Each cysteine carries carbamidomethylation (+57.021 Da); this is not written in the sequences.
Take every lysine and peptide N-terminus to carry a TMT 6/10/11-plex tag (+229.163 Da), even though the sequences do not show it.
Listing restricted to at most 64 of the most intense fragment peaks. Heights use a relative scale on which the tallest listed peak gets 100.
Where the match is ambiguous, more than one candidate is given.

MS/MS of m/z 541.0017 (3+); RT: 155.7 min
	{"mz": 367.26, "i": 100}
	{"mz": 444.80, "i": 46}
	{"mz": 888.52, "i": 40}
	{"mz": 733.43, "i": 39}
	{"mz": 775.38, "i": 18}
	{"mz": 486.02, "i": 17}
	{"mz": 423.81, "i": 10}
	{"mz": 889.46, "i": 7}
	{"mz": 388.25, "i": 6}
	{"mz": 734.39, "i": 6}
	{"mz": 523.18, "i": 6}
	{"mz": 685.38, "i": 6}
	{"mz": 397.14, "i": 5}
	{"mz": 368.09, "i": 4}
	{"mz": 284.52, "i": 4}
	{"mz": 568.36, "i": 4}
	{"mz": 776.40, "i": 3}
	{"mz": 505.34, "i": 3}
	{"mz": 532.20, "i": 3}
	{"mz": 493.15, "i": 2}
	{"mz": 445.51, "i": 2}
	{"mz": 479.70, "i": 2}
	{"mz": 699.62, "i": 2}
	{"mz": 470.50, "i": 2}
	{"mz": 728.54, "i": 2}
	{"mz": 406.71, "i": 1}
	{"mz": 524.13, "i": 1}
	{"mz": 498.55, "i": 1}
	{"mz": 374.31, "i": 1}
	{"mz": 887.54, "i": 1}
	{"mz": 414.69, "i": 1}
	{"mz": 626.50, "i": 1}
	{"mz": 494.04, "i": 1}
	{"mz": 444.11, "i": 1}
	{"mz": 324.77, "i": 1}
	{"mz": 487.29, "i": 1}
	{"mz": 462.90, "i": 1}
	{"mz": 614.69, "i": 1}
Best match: YWPVIPLKF
Reliability: confident
Modified residues: only the fixed ones | Cleavages seen: 4 of 8 | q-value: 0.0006 | Protein's organism: Homo sapiens | Stretches of unproven order: Y1-V4, K8-F9
Peak identities:
523.18: y2
733.43: y4
367.26: y4^2+
423.81: y5^2+
775.38: b4
388.25: b4^2+
888.52: b5
444.80: b5^2+
493.15: b6^2+
505.34: y2-18
524.13: y2 13C
734.39: y4 13C
776.40: b4 13C
889.46: b5 13C

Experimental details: Source organism: Homo sapiens. Conditions of this sample: fraction: 18. The proteins had been digested by trypsin. The instrument in this experiment was Orbitrap Fusion Lumos; ions were fragmented by CID. Fragment m/z values are accurate only to about 0.5.